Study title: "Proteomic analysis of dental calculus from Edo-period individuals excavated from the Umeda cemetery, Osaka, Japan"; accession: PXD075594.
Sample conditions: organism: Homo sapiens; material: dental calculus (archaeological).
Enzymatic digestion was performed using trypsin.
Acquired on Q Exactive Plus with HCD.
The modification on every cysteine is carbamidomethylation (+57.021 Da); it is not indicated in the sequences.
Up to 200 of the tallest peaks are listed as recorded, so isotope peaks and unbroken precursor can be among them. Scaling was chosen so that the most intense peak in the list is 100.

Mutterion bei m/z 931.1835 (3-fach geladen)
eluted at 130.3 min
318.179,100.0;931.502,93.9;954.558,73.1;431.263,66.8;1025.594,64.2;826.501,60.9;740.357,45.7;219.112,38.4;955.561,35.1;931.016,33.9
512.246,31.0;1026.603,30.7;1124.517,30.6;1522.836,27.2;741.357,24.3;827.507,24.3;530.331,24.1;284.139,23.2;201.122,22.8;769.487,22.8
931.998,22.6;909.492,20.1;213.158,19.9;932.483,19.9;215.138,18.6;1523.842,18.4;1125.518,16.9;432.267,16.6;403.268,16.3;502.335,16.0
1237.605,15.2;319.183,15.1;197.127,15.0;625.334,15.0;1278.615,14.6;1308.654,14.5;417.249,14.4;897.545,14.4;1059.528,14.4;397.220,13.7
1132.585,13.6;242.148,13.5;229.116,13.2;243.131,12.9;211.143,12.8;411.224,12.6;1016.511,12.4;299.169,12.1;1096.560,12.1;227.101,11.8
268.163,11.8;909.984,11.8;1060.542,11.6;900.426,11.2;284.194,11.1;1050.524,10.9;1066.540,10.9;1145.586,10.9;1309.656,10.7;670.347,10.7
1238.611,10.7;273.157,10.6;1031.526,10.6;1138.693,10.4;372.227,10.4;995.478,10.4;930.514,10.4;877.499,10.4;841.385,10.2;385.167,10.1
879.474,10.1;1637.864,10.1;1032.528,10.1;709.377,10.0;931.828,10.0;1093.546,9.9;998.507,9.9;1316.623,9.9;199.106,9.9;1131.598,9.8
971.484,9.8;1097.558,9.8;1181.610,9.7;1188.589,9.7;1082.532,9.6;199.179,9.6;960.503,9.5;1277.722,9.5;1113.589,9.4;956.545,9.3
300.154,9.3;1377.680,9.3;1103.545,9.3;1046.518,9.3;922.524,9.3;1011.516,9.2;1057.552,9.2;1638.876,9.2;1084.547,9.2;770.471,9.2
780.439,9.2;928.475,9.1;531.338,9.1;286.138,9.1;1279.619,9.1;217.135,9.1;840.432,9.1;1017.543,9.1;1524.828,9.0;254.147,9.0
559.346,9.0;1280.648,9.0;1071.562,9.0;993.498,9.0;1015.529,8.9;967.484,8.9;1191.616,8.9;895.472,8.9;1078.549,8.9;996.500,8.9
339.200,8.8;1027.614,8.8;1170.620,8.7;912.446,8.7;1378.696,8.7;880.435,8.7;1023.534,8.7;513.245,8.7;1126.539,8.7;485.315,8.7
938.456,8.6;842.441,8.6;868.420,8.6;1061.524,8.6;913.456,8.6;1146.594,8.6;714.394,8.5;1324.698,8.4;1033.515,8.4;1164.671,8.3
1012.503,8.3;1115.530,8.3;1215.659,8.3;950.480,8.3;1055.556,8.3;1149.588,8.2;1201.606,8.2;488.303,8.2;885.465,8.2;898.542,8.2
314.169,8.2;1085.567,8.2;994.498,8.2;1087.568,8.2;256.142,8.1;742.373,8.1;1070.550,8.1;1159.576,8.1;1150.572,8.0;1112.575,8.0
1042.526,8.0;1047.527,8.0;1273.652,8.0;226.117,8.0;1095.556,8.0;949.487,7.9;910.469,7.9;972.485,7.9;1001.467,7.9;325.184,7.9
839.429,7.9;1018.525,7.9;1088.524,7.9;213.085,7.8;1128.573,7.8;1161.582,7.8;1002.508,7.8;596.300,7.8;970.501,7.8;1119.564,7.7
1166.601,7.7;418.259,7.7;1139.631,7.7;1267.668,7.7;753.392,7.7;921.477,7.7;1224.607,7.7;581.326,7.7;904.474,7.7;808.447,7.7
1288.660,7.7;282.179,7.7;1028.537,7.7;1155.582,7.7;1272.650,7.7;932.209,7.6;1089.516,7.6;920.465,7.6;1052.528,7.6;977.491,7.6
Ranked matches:
1. AFVLVPWLDIDPTGEIAGAGPIAELVK (99%)
Modifications: none
Backbone bonds with an ion: 13 of 26
Precursor neutral mass: 2790.529 Da
Residues the ladder does not order: A1-F2, P6-I10, P12-I16, P21-I22, E24-K27
Assigned peaks:
| m/z | ion |
|---|---|
| 318.179 | b3 |
| 954.558 | y10 |
| 431.263 | b4 |
| 1025.594 | y11 |
| 826.501 | y8 |
| 740.357 | internal PWLDID |
| 219.112 | b2 |
| 955.561 | y10+i |
| 512.246 | internal PWLD |
| 1026.603 | y11+i |
| 1522.836 | y16 |
| 741.357 | internal PWLDID+i |
| 827.507 | y8+i |
| 530.331 | b5 |
| 769.487 | y7 |
| 1523.842 | y16+i |
| 432.267 | b4+i |
| 403.268 | a4 |
| 502.335 | a5 |
| 319.183 | b3+i |
| 625.334 | internal PWLDI |
| 897.545 | y9 |
| 397.220 | internal PWL |
| 242.148 | internal IAG |
| 411.224 | internal PIAE |
| 268.163 | internal GPI |
| 385.167 | internal PTGE |
| 1637.864 | y17 |
| 1131.598 | y22^2 |
| 300.154 | internal GEI |
| 1638.876 | y17+i |
| 531.338 | b5+i |
| 559.346 | y5 |
| 339.200 | internal AGPI |
| 1027.614 | y11+2i |
| 513.245 | internal PWLD+i |
| 488.303 | y4 |
| 898.542 | y9+i |
| 314.169 | internal EIA |
| 226.117 | internal AGP |
| 282.179 | internal PIA |